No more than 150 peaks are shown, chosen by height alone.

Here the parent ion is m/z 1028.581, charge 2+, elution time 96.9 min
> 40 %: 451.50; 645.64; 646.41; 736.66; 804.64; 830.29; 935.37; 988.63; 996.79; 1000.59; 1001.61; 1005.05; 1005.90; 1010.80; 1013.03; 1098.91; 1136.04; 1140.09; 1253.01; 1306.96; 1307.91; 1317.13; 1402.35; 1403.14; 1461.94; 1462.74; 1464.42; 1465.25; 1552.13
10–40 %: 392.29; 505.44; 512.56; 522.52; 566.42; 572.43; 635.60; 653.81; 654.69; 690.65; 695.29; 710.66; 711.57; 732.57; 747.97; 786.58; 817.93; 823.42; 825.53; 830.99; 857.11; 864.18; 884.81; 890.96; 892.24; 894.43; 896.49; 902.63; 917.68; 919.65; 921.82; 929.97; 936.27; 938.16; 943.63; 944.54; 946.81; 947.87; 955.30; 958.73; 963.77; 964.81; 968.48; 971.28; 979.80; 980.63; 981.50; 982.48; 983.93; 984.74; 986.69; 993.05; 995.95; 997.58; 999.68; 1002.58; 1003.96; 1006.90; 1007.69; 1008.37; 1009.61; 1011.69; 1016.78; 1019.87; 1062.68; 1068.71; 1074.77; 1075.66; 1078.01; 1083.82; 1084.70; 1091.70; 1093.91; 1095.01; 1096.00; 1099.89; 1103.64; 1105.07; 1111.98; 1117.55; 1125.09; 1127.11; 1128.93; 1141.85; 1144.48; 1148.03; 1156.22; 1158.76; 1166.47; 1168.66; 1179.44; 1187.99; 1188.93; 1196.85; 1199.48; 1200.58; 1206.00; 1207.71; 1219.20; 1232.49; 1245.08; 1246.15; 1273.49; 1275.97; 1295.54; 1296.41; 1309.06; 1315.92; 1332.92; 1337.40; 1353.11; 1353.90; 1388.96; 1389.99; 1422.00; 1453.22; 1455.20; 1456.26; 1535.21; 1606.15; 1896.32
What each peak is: 451.50: y(1); 522.52: y(2); 635.60: y(3); 921.82: y(6); 1068.71: y(7); 1140.09: y(8); 1253.01: y(9); 1455.20: y(11); 1552.13: y(12); 505.44: b(2); 804.64: b(5); 917.68: b(6); 988.63: b(7); 1136.04: b(8); 1306.96: b(10); 1422.00: b(11); 1606.15: b(13); 786.58: b(5)-H2O; 1019.87: precursor-H2O++; 1307.91: b(10) isotope; 1456.26: y(11) isotope
Matches:
#1 (+304.21)-SLPSDLAFNGDLAK(+304.21), confident, 99%
Modified residues: a TMTpro tag on the N-terminus and a TMTpro tag on K14
Chemical formula: C80[13C]14H152N18[15N]4O28
Calculated mass: 2055.1498 Da
Explained intensity: 19%
Cleavages seen: 10 of 13
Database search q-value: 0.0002
Source protein: 182 kDa tankyrase-1-binding protein (TNKS1BP1, Q9C0C2)
Residues: 244-257
Taxon: Homo sapiens
Precursor neutral mass: 2055.147 Da

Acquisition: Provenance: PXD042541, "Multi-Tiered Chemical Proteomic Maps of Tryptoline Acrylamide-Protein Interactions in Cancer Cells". Taxonomy: Homo sapiens. Conditions of this sample: strain: Ramos; material: cells. Proteins were subjected to digestion with trypsin. The experiment used CID for fragmentation. Low-resolution MS/MS; allow 0.5 m/z on fragment masses.